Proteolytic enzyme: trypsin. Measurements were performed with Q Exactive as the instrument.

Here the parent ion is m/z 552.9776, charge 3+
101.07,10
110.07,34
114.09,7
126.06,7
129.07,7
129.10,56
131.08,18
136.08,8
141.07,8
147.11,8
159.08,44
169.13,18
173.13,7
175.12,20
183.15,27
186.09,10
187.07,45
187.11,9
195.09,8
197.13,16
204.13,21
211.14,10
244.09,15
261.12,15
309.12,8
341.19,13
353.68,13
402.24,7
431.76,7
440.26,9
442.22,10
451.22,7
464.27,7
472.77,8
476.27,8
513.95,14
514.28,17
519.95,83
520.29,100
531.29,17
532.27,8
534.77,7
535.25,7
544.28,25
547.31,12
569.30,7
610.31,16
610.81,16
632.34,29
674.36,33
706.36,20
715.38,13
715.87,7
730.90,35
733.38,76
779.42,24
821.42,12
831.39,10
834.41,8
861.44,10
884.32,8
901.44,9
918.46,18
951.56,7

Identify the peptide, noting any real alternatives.
VPLKNGTLQHEVHGK, high, 99%

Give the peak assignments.
  520.29 y14 3+ M+1
  519.95 y14 3+
  129.10 y1-H2O
  730.90 y13 2+
  110.07 imm. H
  674.36 y12 2+
  544.28 y10-H2O 2+
  779.42 y14 2+
  204.13 y2
  706.36 y6
  169.13 a2
  610.81 y11 2+ M+1
  610.31 y11 2+
  197.13 b2
  341.19 y3
  353.68 y6 2+
  547.31 prec-NH3 3+
  211.14 b4-NH3 2+
  101.07 imm. Q
  440.26 y4
  187.11 y2-NH3
  147.11 y1
  569.30 y5
  951.56 b9